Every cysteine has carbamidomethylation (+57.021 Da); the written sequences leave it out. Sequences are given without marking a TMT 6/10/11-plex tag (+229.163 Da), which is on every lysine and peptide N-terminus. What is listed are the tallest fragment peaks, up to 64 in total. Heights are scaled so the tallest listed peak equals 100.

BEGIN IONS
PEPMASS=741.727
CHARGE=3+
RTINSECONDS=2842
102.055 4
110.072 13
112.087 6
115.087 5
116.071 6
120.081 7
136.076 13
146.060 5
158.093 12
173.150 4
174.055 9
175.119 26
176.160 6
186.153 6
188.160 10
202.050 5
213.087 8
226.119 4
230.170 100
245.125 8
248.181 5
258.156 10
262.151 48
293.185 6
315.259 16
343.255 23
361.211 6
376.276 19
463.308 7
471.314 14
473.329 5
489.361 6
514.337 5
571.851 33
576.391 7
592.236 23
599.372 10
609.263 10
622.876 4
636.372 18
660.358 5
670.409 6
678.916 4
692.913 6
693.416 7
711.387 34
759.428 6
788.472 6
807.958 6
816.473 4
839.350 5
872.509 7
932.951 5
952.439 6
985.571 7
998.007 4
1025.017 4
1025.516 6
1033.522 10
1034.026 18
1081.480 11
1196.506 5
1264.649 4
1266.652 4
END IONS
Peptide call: LQQAKDEITEW(diox)ESR, 90%
Elemental formula: C90[13C]8H157N23[15N]2O33
Explained intensity: 57%
Bonds covered: 11 of 13
Protein: Sorting nexin-1 (Snx1, Q9WV80)
Protein positions: 446-459
Taxon: Mus musculus
Precursor neutral mass: 2222.159 Da
Peak assignments: 102.055 (Imm-E), 112.087 (Imm-R-NH3), 158.093 (y1-NH3), 175.119 (y1), 230.170 (cleaved tag), 245.125 (y2-NH3), 262.151 (y2), 315.259 (a1), 343.255 (b1), 471.314 (b2), 514.337 (b5²⁺), 571.851 (b6²⁺), 592.236 (y4-NH3), 599.372 (b3), 609.263 (y4), 636.372 (b7²⁺), 670.409 (b4), 692.913 (b8²⁺), 693.416 (b8²⁺ iso1), 807.958 (b10²⁺), 839.350 (y6), 952.439 (y7), 1081.480 (y8), 1196.506 (y9)

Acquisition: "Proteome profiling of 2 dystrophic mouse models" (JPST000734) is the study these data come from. Source species: Mus musculus. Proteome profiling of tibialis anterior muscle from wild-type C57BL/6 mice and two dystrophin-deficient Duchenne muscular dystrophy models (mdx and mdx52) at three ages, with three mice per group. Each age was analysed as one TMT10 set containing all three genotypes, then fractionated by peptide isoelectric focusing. Recorded for this sample: strain: C57BL/6 background; material: tibialis anterior muscle; health: mixed: healthy and Duchenne muscular dystrophy models; multiplexed genotypes: wild type, mdx, mdx52 (3 mice each); fraction: IEF fraction 47. Digestion was done with trypsin. MS instrument: Q Exactive | fragmentation: HCD.